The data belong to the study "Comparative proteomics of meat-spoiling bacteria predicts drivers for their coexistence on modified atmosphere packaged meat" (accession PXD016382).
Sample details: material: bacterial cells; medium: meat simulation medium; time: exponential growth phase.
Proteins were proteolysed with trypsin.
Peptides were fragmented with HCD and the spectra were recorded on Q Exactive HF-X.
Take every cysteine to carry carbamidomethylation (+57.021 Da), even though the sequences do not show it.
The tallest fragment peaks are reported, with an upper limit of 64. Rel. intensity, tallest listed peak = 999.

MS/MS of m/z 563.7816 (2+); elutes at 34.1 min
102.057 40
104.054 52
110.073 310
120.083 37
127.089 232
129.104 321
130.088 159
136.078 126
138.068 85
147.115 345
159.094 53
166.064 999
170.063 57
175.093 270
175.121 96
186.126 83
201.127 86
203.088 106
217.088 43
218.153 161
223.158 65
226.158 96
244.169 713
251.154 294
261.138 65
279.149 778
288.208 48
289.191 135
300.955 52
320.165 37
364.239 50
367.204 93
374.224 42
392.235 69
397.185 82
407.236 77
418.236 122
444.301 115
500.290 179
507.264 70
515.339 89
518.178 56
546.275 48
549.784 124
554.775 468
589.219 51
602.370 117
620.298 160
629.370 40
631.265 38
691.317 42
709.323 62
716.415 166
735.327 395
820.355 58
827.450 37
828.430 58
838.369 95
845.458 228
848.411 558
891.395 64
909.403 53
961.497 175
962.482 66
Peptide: [Formyl]-HLIDSDEAAK 85%
Modified residues: formylation on the N-terminus; Chemical formula: C47H75N13O19; Precursor error: +16.3 ppm; Explained intensity: 62%; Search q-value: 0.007; Measured neutral mass: 1125.549 Da
Matched peaks:
b1 166.06
b2 279.15
y8 848.41
precursor-H2O++ 554.78
y7 735.33
y1 147.12
y1-H2O 129.10
immonium H 110.07
a2 251.15
y9 961.50
y2 218.15
y6 620.30
y1-NH3 130.09
y3 289.19
y4 418.24
b7 838.37
y2-NH3 201.13
a1 138.07
b4 507.26
b3 392.24
b2-H2O 261.14
b8-H2O 891.40
b6 709.32
b7-H2O 820.36
b8 909.40
a3 364.24
b3-H2O 374.22
b6-H2O 691.32
immonium E 102.06